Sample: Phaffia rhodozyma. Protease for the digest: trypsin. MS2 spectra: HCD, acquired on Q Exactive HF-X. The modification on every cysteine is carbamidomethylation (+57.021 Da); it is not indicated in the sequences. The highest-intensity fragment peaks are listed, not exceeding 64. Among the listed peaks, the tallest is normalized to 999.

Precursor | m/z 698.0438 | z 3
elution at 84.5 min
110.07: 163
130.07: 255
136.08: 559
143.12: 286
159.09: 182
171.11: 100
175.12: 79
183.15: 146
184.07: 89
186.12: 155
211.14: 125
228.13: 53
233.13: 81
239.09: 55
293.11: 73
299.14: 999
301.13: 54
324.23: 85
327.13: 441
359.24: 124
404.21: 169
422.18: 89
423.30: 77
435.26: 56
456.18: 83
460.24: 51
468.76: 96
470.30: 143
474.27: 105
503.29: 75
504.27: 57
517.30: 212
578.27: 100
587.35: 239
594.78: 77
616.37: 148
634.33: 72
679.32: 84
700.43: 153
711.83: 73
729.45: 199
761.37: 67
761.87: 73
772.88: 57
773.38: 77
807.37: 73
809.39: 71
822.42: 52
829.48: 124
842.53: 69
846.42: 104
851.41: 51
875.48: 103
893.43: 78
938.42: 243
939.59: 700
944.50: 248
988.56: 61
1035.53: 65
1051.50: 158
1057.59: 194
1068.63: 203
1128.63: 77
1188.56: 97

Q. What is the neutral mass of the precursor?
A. 2091.110 Da, from (m/z − 1.00728) × 3.

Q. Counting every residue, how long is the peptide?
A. Length: 18 residues.

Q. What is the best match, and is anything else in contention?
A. NVK(+114.04)HSGNIALDEIIDIAR, secure

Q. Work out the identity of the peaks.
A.
110.07 H immonium
175.12 y1
186.12 a2
359.24 y3
474.27 y4
587.35 y5
700.43 y6
829.48 y7
851.41 b7
944.50 y8
1035.53 b9
1057.59 y9
1128.63 y10
Another precursor seems to contribute: GLGASHQTGWTGLVAYHIMQTGVSCR/4 at m/z 697.59, with b2 171.11, b3 228.13, y3 422.18, y5 578.27, y6 679.32, y7 807.37, b9 809.39, y8 938.42, y9 1051.50, y10 1188.56